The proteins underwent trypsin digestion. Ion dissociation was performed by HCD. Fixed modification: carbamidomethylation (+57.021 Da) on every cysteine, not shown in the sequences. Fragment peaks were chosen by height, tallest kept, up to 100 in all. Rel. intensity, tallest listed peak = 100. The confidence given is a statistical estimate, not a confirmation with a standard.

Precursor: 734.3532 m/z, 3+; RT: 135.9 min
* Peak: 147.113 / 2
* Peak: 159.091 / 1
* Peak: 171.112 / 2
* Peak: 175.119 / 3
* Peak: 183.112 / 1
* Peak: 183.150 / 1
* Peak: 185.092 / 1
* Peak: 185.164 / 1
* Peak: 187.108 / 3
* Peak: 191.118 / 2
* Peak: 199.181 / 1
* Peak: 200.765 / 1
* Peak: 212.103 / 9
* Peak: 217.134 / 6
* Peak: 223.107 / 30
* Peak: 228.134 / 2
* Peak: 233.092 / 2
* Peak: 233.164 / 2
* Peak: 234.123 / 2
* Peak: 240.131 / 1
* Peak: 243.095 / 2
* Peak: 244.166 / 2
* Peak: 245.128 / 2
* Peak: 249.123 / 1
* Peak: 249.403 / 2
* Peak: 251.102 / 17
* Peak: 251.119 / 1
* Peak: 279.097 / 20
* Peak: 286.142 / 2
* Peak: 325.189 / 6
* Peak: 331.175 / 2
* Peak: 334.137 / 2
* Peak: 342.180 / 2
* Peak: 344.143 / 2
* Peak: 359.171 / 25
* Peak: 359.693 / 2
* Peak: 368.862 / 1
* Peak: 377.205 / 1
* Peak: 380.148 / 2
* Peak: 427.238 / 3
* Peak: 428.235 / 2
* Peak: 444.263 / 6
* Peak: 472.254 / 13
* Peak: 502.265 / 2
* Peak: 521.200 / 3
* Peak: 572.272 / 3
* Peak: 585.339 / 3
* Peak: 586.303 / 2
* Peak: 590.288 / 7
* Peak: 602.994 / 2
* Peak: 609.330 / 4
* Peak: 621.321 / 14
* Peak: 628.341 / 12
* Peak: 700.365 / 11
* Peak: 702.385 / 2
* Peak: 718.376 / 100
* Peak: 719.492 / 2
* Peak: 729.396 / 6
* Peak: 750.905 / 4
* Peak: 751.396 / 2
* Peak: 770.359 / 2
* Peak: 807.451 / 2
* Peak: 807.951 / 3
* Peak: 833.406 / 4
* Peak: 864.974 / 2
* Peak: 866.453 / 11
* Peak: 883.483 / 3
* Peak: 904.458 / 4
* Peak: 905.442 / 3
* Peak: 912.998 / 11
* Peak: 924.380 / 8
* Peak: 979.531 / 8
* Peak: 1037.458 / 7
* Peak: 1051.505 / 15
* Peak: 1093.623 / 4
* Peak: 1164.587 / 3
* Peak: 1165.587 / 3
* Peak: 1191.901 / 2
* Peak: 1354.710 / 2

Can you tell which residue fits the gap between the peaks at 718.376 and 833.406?
The gap is 115.030, which matches aspartate (D), residue mass 115.027.

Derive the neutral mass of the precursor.
The m/z less the proton mass (1.00728), all multiplied by 3, is 2200.038 Da.

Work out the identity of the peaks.
y1 = 147.11, y3 = 377.21, y5 = 621.32, y6 = 718.38, y6++ = 359.69, y7 = 833.41, y8 = 904.46, y9 = 1051.51, y10 = 1164.59, b2 = 251.10, b3 = 380.15, b8 = 924.38, b9 = 1037.46, y6-H2O = 700.37, b2-H2O = 233.09, a2 = 223.11, int PF-CO = 217.13, int NI = 228.13, int PF = 245.13, int FT = 249.12, int FAD = 334.14, int PPF = 342.18, int PFN = 359.17, int PFNI = 472.25, int PPFTE = 572.27, int PFNII = 585.34, y10 13C = 1165.59

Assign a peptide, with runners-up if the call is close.
SYEGEPFNIIFADPPFTEK
Estimated confidence: almost certain, 99%

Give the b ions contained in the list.
b2, b3, b8 and b9.

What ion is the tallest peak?
The peak at m/z 718.376 comes from y6, that is, the last 6 residues (PPFTEK), charge 1+.

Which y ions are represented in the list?
y1, y3, y5, y6, y7, y8, y9 and y10.

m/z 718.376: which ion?
m/z 718.376: y6, the last 6 residues (PPFTEK), charge 1+.